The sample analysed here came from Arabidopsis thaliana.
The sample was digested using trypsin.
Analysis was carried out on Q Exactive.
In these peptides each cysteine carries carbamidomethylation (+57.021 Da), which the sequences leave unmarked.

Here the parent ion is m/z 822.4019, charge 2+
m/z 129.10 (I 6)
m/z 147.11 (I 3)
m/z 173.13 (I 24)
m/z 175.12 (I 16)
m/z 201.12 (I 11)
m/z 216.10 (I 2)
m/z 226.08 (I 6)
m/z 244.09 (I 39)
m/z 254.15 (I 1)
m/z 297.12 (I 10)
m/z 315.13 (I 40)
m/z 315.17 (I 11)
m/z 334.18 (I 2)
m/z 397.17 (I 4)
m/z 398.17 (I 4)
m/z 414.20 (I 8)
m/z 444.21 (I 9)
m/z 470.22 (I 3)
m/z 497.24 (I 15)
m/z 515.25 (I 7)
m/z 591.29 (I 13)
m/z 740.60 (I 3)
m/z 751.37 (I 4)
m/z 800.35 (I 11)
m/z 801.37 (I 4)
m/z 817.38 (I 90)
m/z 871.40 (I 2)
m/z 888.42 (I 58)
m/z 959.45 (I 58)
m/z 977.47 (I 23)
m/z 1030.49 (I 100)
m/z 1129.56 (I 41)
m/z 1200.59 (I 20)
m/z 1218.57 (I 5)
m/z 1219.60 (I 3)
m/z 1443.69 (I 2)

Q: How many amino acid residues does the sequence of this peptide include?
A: 16 residues in total.

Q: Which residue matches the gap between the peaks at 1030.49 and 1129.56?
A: Here the gap is 99.07, a match for valine (V) with its residue mass of 99.07.

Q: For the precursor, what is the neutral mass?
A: Result 1642.789 Da; calc: (m/z − 1.00728) × 2.

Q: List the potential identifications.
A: TVNEAVAAAPENSNTR
Chance of being right: 0.99

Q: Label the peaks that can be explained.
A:
ion	m/z
a2	173.13
y1	175.12
b2	201.12
internal NT	216.10
internal NE-18	226.08
internal NE	244.09
internal NEA-18	297.12
internal NEA	315.13
b3	315.17
internal VNEA	414.20
b4	444.21
b5-18	497.24
b5	515.25
y5	591.29
y7-17	800.35
y7	817.38
y8-17	871.40
y8	888.42
y9	959.45
y10	1030.49
y11	1129.56
y12	1200.59
y14	1443.69

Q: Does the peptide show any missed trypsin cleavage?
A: No missed cleavages.